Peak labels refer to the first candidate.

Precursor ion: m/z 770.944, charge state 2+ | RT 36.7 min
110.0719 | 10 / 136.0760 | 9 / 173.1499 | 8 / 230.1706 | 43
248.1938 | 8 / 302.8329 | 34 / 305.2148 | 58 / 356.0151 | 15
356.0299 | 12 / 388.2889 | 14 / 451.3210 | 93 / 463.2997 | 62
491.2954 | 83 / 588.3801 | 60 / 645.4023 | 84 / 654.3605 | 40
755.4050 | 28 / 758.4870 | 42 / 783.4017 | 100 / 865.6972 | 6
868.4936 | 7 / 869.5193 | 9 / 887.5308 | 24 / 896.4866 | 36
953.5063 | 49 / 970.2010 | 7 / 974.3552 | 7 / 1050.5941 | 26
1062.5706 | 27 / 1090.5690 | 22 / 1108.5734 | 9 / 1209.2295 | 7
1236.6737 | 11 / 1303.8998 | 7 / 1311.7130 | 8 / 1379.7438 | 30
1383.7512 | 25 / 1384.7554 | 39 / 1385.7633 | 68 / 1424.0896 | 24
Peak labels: 451.3210 [y(1)]; 588.3801 [y(2)]; 645.4023 [y(3)]; 758.4870 [y(4)]; 887.5308 [y(5)]; 1050.5941 [y(6)]; 491.2954 [b(1)]; 654.3605 [b(2)]; 783.4017 [b(3)]; 896.4866 [b(4)]; 953.5063 [b(5)]; 1090.5690 [b(6)]; 869.5193 [y(5)-H2O]; 463.2997 [a(1)]; 755.4050 [a(3)]; 868.4936 [a(4)]; 1062.5706 [a(6)]; 110.0719 [H immonium]; 136.0760 [Y immonium]; 305.2148 [whole tag]
First choice: [TMTpro]-WYELGHK[TMTpro]
Confidence: very strong
Close rivals: none
Modifications: a TMTpro tag on the N-terminus and a TMTpro tag on K7; Calculated mass: 1539.8695 Da; Explained intensity: 69%; Bonds covered: 6 of 6; Source protein: Aspartyl/asparaginyl beta-hydroxylase (Asph, Q8BSY0); Location: 529-535; Residues whose order the peaks leave open: none

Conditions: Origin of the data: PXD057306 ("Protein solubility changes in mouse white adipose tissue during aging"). Sample species: Mus musculus. Experimental condition: run type: fraction series; material: white adipose tissue; fraction: basic pH reverse phase fraction 40. Protein cleavage by trypsin. Which instrument and fragmentation? Q Exactive HF and HCD.